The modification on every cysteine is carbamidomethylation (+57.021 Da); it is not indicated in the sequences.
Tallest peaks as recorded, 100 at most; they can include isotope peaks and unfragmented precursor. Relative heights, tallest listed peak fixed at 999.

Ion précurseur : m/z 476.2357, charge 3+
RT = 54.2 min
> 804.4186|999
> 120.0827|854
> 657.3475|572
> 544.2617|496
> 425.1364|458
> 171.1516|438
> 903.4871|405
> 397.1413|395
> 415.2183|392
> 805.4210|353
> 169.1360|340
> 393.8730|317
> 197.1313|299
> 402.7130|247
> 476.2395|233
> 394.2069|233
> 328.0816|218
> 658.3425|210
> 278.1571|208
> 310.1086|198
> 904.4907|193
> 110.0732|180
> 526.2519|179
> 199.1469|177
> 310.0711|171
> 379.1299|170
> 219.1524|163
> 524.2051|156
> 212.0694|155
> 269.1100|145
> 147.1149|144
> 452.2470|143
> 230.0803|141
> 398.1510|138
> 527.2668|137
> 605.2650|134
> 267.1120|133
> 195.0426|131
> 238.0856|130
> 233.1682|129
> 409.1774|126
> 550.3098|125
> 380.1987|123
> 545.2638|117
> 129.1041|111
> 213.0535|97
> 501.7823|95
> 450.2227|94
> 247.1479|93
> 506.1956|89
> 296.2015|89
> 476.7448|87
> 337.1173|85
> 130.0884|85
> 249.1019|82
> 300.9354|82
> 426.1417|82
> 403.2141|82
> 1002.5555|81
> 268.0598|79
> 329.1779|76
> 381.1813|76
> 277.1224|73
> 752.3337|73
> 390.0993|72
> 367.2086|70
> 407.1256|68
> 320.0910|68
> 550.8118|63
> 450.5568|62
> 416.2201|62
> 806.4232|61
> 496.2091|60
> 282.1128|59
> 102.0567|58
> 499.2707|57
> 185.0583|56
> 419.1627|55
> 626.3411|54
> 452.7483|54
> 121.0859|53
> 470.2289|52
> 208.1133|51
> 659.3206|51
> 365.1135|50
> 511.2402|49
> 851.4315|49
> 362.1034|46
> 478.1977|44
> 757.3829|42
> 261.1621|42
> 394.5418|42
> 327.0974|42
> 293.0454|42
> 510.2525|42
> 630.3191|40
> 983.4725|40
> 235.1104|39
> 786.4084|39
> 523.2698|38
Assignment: DN[Ammonia-loss]DPVVFLEHMK
Estimated probability: 55%
Peak annotations:
147.1149: y(1) +K
278.1571: y(2) +M
415.2183: y(3) +H
208.1133: y(3)++
544.2617: y(4) +E
657.3475: y(5) +L
329.1779: y(5)++
804.4186: y(6) +F
402.7130: y(6)++
903.4871: y(7) +V
452.2470: y(7)++
1002.5555: y(8) +V
501.7823: y(8)++
550.3098: y(9)++ +P
367.2086: y(9)+++
213.0535: b(2) +DN[Ammonia-loss]
328.0816: b(3) +D
425.1364: b(4) +P
524.2051: b(5) +V
129.1041: y(1)-H2O
130.0884: y(1)-NH3
526.2519: y(4)-H2O
786.4084: y(6)-H2O
195.0426: b(2)-H2O
310.0711: b(3)-H2O
407.1256: b(4)-H2O
506.1956: b(5)-H2O
605.2650: b(6)-H2O
752.3337: b(7)-H2O
185.0583: a(2)
397.1413: a(4)
496.2091: a(5)
470.2289: precursor-H2O+++
169.1360: internal PV-CO
171.1516: internal VV-CO
197.1313: internal PV
199.1469: internal VV
219.1524: internal VF-CO
233.1682: internal FL-CO
247.1479: internal VF
249.1019: internal EH-H2O
261.1621: internal FL
267.1120: internal EH
269.1100: internal HM
296.2015: internal PVV
310.1086: internal N[Ammonia-loss]DP
380.1987: internal LEH
409.1774: internal N[Ammonia-loss]DPV
511.2402: internal LEHM
527.2668: internal FLEH
102.0567: E immonium
110.0732: H immonium
120.0827: F immonium
121.0859: F immonium isotope
403.2141: y(6)++ isotope
416.2201: y(3) isotope
426.1417: b(4) isotope
452.7483: y(7)++ isotope
545.2638: y(4) isotope
550.8118: y(9)++ isotope
805.4210: y(6) isotope
806.4232: y(6) 2nd isotope
904.4907: y(7) isotope

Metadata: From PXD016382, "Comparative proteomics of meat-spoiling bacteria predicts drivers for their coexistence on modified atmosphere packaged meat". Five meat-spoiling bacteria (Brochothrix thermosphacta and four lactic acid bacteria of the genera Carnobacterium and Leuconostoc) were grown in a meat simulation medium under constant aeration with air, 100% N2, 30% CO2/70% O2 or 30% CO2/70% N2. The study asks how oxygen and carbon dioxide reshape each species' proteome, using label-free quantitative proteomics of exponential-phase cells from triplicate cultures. The sample: material: bacterial cells; medium: meat simulation medium; time: exponential growth phase. Protease used: trypsin. Instrument used: Q Exactive HF-X. Fragmentation used: HCD.